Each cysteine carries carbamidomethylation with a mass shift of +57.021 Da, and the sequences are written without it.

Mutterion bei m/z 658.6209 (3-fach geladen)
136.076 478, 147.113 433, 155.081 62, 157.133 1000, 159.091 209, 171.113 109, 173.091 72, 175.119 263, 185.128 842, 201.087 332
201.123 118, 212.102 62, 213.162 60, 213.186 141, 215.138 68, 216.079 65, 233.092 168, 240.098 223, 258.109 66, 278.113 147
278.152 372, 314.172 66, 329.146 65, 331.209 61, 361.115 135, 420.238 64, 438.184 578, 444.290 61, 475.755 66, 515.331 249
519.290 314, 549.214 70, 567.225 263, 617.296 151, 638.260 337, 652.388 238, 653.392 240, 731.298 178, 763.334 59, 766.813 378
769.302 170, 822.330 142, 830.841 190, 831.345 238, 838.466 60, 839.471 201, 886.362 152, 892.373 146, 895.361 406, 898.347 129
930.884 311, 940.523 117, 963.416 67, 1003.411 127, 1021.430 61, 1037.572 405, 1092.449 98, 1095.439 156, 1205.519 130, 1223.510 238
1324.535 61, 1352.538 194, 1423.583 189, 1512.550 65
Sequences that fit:
- LAEQAERYDEMAECMK (0.99)
Molecular formula: C80H128N22O30S3; Calculated mass: 1972.8329 Da; Error: +4.0 ppm; Matched intensity: 59%; Cleavages seen: 12 of 15; Protein match: 14-3-3 domain-containing protein (DPMN_062437, A0A9D4C8W1); Protein positions: 14-29; Taxon: Dreissena polymorpha; Neutral mass: 1972.841 Da; Stretches of unproven order: E6-D9
Peak annotations:
136.076 478 "imm. Y", 147.113 433 "y1", 155.081 62 "unassigned", 157.133 1000 "a2", 159.091 209 "unassigned", 171.113 109 "unassigned", 173.091 72 "int(AE-CO)", 175.119 263 "unassigned", 185.128 842 "b2", 201.087 332 "int(AE)"
201.123 118 "unassigned", 212.102 62 "unassigned", 213.162 60 "unassigned", 213.186 141 "unassigned", 215.138 68 "unassigned", 216.079 65 "unassigned", 233.092 168 "unassigned", 240.098 223 "int(EQ-H2O)", 258.109 66 "int(EQ)", 278.113 147 "unassigned"
278.152 372 "y2", 314.172 66 "b3", 329.146 65 "int(AEQ)", 331.209 61 "unassigned", 361.115 135 "int(AEC)", 420.238 64 "unassigned", 438.184 578 "y3", 444.290 61 "unassigned", 475.755 66 "unassigned", 515.331 249 "unassigned"
519.290 314 "unassigned", 549.214 70 "y4-H2O", 567.225 263 "y4", 617.296 151 "unassigned", 638.260 337 "y5", 652.388 238 "unassigned", 653.392 240 "unassigned", 731.298 178 "y11++", 763.334 59 "unassigned", 766.813 378 "y12++"
769.302 170 "y6", 822.330 142 "y13-NH3++", 830.841 190 "y13++", 831.345 238 "y13++ isotope", 838.466 60 "unassigned", 839.471 201 "unassigned", 886.362 152 "y14-H2O++", 892.373 146 "unassigned", 895.361 406 "y14++", 898.347 129 "y7"
930.884 311 "y15++", 940.523 117 "unassigned", 963.416 67 "unassigned", 1003.411 127 "unassigned", 1021.430 61 "unassigned", 1037.572 405 "unassigned", 1092.449 98 "unassigned", 1095.439 156 "unassigned", 1205.519 130 "unassigned", 1223.510 238 "unassigned"
1324.535 61 "unassigned", 1352.538 194 "unassigned", 1423.583 189 "unassigned", 1512.550 65 "unassigned"

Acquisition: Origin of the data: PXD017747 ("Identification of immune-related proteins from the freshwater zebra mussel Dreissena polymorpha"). Sample: Dreissena polymorpha. Proteolysis was carried out with trypsin. MS instrument: Q Exactive HF.